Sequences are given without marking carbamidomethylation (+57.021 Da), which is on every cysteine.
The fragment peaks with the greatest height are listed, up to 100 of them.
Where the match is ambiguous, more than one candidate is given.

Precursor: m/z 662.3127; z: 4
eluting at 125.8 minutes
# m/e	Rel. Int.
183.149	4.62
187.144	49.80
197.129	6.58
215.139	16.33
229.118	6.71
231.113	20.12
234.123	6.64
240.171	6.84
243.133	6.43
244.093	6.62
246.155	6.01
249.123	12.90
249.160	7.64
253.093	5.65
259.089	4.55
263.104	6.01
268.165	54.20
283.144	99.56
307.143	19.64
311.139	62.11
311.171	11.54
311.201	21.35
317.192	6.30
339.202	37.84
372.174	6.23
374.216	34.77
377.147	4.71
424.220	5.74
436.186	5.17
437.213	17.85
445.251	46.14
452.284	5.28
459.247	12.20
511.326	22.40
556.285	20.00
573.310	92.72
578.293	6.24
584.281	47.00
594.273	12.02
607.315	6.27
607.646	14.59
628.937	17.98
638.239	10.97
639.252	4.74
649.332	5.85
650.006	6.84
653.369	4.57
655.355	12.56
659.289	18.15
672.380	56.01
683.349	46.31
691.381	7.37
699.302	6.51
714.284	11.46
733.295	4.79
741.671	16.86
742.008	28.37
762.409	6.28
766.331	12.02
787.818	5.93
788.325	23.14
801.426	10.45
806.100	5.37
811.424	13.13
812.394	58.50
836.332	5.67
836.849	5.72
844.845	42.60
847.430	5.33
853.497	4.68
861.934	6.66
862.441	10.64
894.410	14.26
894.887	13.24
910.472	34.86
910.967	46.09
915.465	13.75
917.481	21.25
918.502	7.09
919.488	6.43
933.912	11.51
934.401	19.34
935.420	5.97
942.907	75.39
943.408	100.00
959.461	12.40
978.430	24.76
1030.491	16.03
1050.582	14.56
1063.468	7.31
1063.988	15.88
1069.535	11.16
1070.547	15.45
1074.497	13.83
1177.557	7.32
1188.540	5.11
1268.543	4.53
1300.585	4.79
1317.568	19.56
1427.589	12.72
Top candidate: FYLPGLAPVNFCDEEKKSDECK (secure)
Mods: only the fixed ones | Chemical formula: C117H176N28O38S2 | Mass error: +2.8 ppm | Intensity explained: 39% | From protein: Transmembrane 9 superfamily member 2 (TM9SF2, Q99805) | Position in protein: 36-57 | Protein's organism: Homo sapiens | Observed mass: 2645.222 Da | Order not fixed by the main ion series: F1-Y2, P8-V9, C12-K16, S18-D19, C21-K22
Fragment annotation: 307.143 y2, 436.186 y3, 638.239 y5, 766.331 y6, 1427.589 y11, 714.284 y11++, 787.818 y12++, 844.845 y13++, 942.907 y15++, 628.937 y15+++, 978.430 y16++, 1063.468 y18++, 741.671 y19+++, 311.139 b2, 424.220 b3, 578.293 b5, 691.381 b6, 762.409 b7, 836.332 y13-NH3++, 933.912 y15-H2O++, 934.401 y15-NH3++, 283.144 a2, 268.165 internal-LPG, 311.171 internal-PVN, 339.202 internal-PGLA, 733.295 internal-PVNFCD, 742.008 y19+++ M+1, 943.408 y15++ M+1

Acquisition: The sample analysed here came from Homo sapiens. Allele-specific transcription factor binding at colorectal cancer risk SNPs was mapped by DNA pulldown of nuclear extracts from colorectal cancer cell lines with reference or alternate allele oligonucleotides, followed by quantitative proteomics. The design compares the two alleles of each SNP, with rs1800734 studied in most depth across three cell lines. Conditions of this sample: strain: LoVo. Note that fragmentation was by HCD.